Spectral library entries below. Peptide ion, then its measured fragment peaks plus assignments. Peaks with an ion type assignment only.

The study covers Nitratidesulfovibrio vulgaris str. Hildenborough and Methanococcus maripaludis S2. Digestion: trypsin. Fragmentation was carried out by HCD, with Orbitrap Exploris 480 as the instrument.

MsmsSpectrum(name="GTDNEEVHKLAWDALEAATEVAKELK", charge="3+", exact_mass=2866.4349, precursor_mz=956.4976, msms=[(129.103, 48, "y1-H2O"), (147.113, 29, "y1"), (159.093, 17, "immonium W"), (260.197, 28, "y2"), (373.152, 18, "internal-AWD"), (517.340, 21, "y4"), (588.378, 23, "y5"), (597.799, 22, "b11 2+"), (687.447, 26, "y6"), (690.831, 20, "b12 2+"), (748.346, 59, "b13 2+"), (775.359, 14, "b14-NH3 2+"), (783.864, 57, "b14 2+"), (816.489, 30, "y7"), (837.441, 15, "y15 2+"), (840.407, 59, "b15 2+"), (882.347, 21, "b8"), (904.930, 53, "b16 2+"), (917.533, 74, "y8"), (940.447, 51, "b17 2+"), (950.485, 33, "prec-H2O 3+"), (975.963, 19, "b18 2+"), (988.569, 91, "y9"), (993.557, 21, "y18 2+"), (1010.466, 16, "b9"), (1059.611, 91, "y10"), (1062.080, 24, "y19 2+"), (1111.616, 21, "y20 2+"), (1123.544, 19, "b10"), (1188.650, 100, "y11"), (1194.571, 34, "b11"), (1301.739, 32, "y12"), (1304.639, 13, "b24 2+"), (1361.192, 17, "b25 2+"), (1372.767, 19, "y13"), (1373.776, 20, "y13 isotope"), (1487.797, 16, "y14")])
Confidence: fairly high, 90%

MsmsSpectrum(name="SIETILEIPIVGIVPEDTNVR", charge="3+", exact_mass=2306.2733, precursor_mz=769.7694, msms=[(102.055, 3, "immonium E"), (143.119, 4, "internal-GI-CO"), (171.113, 4, "internal-GI"), (173.129, 15, "a2"), (183.151, 7, "internal-IP-CO"), (201.124, 10, "b2"), (211.145, 9, "internal-IP"), (243.135, 10, "internal-IE"), (270.181, 3, "internal-IVG"), (310.214, 6, "internal-PIV"), (330.166, 3, "b3"), (367.234, 8, "internal-PIVG"), (413.205, 10, "b4-H2O"), (415.705, 30, "y7 2+"), (431.218, 9, "b4"), (439.257, 4, "internal-IVPE"), (457.265, 3, "internal-IETI"), (465.242, 4, "y8 2+"), (480.319, 6, "internal-PIVGI"), (489.279, 9, "y4"), (526.288, 13, "b5-H2O"), (544.298, 4, "b5"), (579.391, 6, "internal-PIVGIV"), (604.309, 8, "y5"), (657.384, 3, "b6"), (704.895, 5, "y13 2+"), (733.344, 7, "y6"), (786.423, 10, "b7"), (830.401, 100, "y7"), (881.498, 6, "b8-H2O"), (899.510, 6, "b8"), (929.476, 19, "y8"), (1099.568, 29, "y10"), (1198.645, 8, "y11"), (1408.778, 8, "y13")])
Confidence: high, 99%

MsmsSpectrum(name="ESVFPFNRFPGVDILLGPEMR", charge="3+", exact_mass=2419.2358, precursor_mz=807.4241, msms=[(104.054, 6, "immonium M"), (120.081, 31, "immonium F"), (175.120, 15, "y1"), (199.073, 9, "b2-H2O"), (217.083, 6, "b2"), (298.142, 20, "b3-H2O"), (306.160, 5, "y2"), (316.151, 13, "b3"), (369.180, 5, "internal-PGVD"), (532.251, 10, "y4"), (589.279, 46, "y5"), (746.867, 6, "b13 2+"), (815.450, 16, "y7"), (857.468, 6, "y15 2+"), (928.536, 10, "y8"), (930.996, 6, "y16 2+"), (979.526, 100, "y17 2+"), (1043.560, 9, "y9"), (1053.061, 29, "y18 2+"), (1102.597, 5, "y19 2+"), (1124.574, 5, "b9")])
Confidence: high, 99%

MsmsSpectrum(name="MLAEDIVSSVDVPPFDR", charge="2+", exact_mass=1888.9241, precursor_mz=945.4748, msms=[(104.054, 4, "immonium M"), (120.082, 5, "immonium F"), (175.119, 14, "y1"), (185.166, 4, "internal-IV-CO"), (201.090, 3, "internal-AE"), (213.161, 4, "internal-IV"), (217.137, 17, "a2"), (245.132, 13, "b2"), (290.148, 3, "y2"), (312.157, 13, "internal-DVP"), (358.164, 3, "internal-EDI"), (401.204, 3, "internal-SVDV"), (429.197, 11, "internal-LAED"), (445.212, 6, "b4"), (457.212, 3, "internal-PPFD"), (534.270, 6, "y4"), (560.240, 20, "b5"), (613.315, 5, "y5-H2O"), (614.298, 10, "y5-NH3"), (631.322, 100, "y5"), (673.321, 12, "b6"), (730.389, 25, "y6"), (772.390, 7, "b7"), (845.419, 21, "y7"), (859.434, 4, "b8"), (1031.519, 20, "y9"), (1118.551, 54, "y10"), (1160.565, 3, "b11"), (1217.619, 38, "y11"), (1330.695, 8, "y12"), (1445.724, 8, "y13"), (1645.829, 3, "y15")])
Confidence: high, 99%